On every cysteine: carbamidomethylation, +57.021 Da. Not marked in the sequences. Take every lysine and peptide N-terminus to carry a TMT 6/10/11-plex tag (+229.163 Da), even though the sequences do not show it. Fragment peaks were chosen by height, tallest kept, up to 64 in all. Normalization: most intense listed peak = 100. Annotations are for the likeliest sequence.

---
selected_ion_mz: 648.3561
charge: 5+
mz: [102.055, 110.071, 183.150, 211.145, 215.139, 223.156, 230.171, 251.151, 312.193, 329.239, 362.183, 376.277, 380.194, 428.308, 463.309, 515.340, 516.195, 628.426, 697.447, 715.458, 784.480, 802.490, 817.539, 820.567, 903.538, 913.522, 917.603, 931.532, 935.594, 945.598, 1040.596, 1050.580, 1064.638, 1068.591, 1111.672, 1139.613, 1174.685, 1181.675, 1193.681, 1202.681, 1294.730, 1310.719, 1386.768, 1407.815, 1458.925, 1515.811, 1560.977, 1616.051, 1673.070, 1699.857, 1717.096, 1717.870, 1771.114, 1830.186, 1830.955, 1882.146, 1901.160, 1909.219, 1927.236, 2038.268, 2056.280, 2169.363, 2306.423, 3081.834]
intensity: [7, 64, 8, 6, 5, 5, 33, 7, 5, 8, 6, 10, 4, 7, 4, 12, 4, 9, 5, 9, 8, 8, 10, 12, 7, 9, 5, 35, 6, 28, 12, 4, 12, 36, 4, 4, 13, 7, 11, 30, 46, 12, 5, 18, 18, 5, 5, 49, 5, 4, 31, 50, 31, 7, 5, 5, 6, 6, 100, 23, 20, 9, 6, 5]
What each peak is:
376.277,y1 +K
463.309,y2 +S
820.567,y3 +K
935.594,y4 +D
1064.638,y5 +E
1193.681,y6 +E
1294.730,y7 +T
1407.815,y8 +I
817.539,b3 +MVK
945.598,b4 +Q
1202.681,b6 +PC
1386.768,b8 +PS
1515.811,b9 +E
1717.870,b11 +SD
1830.955,b12 +I
223.156,y2-H2O++
1699.857,b11-H2O
917.603,a4
1174.685,a6
516.195,internal PSESD
102.055,immonium E
230.171,cleaved tag
Possible peptides: {"MVKQPCPSESDIITEEDKSK": "near certain"}
Modified residues: only the fixed ones; Elemental formula: C128[13C]16H241N29[15N]4O45S2; Mass error: -0.1 ppm; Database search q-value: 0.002; From protein: PC4 and SFRS1-interacting protein (PSIP1, O75475); Protein's organism: Homo sapiens; Precursor neutral mass: 3236.744 Da; Residues whose order the peaks leave open: M1-K3, P5-C6, P7-S8, S10-D11

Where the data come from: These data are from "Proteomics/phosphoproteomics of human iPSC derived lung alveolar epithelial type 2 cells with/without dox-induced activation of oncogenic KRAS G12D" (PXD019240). The material is from Homo sapiens. Recorded for this sample: strain: iPSC line with NKX2-1 GFP and SFTPC tdTomato reporters; material: iPSC-derived alveolar epithelial type 2 cells; genotype: doxycycline-inducible KRAS G12D in AAVS1; extract: whole proteome; tmt mix: doxycycline vs vehicle. Enzymatic digestion was performed using trypsin. The peptides were measured on Q Exactive HF-X. The peak lists were processed by MaxQuant, which moves fragments of known charge to their 1+ m/z.